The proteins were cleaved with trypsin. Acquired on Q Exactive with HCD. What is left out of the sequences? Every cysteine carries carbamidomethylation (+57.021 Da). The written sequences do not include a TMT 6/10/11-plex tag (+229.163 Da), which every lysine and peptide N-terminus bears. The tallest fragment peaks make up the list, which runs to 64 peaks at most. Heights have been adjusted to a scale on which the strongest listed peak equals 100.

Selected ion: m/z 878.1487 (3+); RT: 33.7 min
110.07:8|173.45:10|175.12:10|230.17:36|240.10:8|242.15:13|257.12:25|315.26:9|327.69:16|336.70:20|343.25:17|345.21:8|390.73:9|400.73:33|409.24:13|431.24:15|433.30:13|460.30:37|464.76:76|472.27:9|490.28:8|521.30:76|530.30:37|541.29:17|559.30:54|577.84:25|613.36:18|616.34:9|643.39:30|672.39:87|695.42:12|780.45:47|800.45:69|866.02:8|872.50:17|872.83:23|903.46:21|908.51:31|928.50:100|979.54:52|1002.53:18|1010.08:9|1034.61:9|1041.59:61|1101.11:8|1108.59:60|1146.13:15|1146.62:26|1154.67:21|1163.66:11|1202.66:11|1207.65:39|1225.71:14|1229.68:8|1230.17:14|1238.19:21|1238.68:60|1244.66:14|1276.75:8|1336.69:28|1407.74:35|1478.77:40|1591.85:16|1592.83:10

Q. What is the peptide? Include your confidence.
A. GQGSIQQLLAAEVEAQHIVNAAR (0.99)

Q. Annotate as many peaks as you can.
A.
| m/z | ion |
|---|---|
| 110.07 | immonium H |
| 175.12 | y(1) |
| 230.17 | cleaved tag |
| 242.15 | internal-IQ |
| 257.12 | internal-QQ |
| 390.73 | y(7)(2+) |
| 431.24 | y(4) |
| 472.27 | b(3) |
| 490.28 | y(9)(2+) |
| 530.30 | y(5) |
| 541.29 | b(4)-H2O |
| 559.30 | b(4) |
| 643.39 | y(6) |
| 672.39 | b(5) |
| 780.45 | y(7) |
| 800.45 | b(6) |
| 908.51 | y(8) |
| 928.50 | b(7) |
| 979.54 | y(9) |
| 1041.59 | b(8) |
| 1108.59 | y(10) |
| 1154.67 | b(9) |
| 1207.65 | y(11) |
| 1225.71 | b(10) |
| 1229.68 | b(22)(2+) |
| 1230.17 | b(22)(2+) iso1 |
| 1336.69 | y(12) |
| 1407.74 | y(13) |
| 1478.77 | y(14) |
| 1591.85 | y(15) |